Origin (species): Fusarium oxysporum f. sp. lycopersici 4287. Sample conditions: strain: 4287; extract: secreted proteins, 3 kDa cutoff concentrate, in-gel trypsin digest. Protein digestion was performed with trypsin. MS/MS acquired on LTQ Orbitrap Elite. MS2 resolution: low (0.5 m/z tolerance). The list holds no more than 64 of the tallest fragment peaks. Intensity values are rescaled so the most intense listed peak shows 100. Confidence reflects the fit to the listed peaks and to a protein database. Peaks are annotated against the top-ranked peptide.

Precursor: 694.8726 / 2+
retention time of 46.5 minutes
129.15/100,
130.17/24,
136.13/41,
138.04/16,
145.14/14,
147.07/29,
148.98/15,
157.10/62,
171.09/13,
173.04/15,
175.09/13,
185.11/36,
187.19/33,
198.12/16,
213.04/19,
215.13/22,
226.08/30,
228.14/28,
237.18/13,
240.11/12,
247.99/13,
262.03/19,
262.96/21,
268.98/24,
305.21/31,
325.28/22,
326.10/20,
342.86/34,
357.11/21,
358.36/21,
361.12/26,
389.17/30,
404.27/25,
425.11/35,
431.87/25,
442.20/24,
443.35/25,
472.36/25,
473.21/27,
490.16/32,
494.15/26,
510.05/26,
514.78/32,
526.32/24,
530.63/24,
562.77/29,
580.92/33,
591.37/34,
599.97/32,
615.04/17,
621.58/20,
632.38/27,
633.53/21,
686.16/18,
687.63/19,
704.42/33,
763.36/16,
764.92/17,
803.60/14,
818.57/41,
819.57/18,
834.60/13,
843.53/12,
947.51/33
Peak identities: 147.07 (y1) | 389.17 (y3) | 490.16 (y4) | 591.37 (y5) | 704.42 (y6) | 818.57 (y7) | 947.51 (y8) | 157.10 (b2) | 228.14 (b3) | 442.20 (b5) | 473.21 (y4-NH3) | 129.15 (a2) | 686.16 (precursor-H2O++) | 819.57 (y7 13C)
Call: GVATLENLTTNQK (very strong, 99%)
Modified residues: none; Chemical formula: C58H101N17O22; Share of listed intensity explained: 31%; Bonds covered: 9 of 12; Species: Fusarium oxysporum; Order not fixed by the main ion series: G1-V2, T4-L5, N11-Q12